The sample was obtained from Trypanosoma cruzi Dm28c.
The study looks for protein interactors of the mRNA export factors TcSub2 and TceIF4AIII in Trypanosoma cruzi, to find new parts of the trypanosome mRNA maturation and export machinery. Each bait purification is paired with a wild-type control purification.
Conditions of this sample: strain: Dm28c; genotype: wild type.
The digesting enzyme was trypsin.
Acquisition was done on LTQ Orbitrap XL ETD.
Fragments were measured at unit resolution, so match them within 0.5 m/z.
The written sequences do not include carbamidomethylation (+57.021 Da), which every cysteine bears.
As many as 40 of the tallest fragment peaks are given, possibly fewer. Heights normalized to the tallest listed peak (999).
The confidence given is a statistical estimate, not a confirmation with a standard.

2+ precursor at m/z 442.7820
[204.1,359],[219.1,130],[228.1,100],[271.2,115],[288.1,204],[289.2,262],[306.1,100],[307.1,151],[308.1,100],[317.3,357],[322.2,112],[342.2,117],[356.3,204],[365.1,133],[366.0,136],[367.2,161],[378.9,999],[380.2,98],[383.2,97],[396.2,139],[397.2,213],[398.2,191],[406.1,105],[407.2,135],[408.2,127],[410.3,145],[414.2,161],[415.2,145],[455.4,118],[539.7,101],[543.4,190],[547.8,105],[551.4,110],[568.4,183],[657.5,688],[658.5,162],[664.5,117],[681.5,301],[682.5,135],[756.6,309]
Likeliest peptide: GAVNIIIGK
Confidence in the match: secure
Chemical formula: C40H73N11O11
Precursor error: +0.4 ppm
Bonds covered: 6 of 8
Taxon: Trypanosoma cruzi
Measured neutral mass: 883.549 Da
Peak assignments:
[204.1,359] = y(2),[219.1,130] = unassigned,[228.1,100] = b(3),[271.2,115] = unassigned,[288.1,204] = unassigned,[289.2,262] = unassigned,[306.1,100] = unassigned,[307.1,151] = unassigned,[308.1,100] = unassigned,[317.3,357] = y(3),[322.2,112] = unassigned,[342.2,117] = b(4),[356.3,204] = unassigned,[365.1,133] = unassigned,[366.0,136] = unassigned,[367.2,161] = unassigned,[378.9,999] = y(7)²⁺,[380.2,98] = unassigned,[383.2,97] = unassigned,[396.2,139] = unassigned,[397.2,213] = unassigned,[398.2,191] = unassigned,[406.1,105] = unassigned,[407.2,135] = unassigned,[408.2,127] = unassigned,[410.3,145] = unassigned,[414.2,161] = unassigned,[415.2,145] = unassigned,[455.4,118] = b(5),[539.7,101] = unassigned,[543.4,190] = y(5),[547.8,105] = unassigned,[551.4,110] = b(6)-NH3,[568.4,183] = b(6),[657.5,688] = y(6),[658.5,162] = y(6) isotope,[664.5,117] = b(7)-NH3,[681.5,301] = b(7),[682.5,135] = b(7) isotope,[756.6,309] = y(7)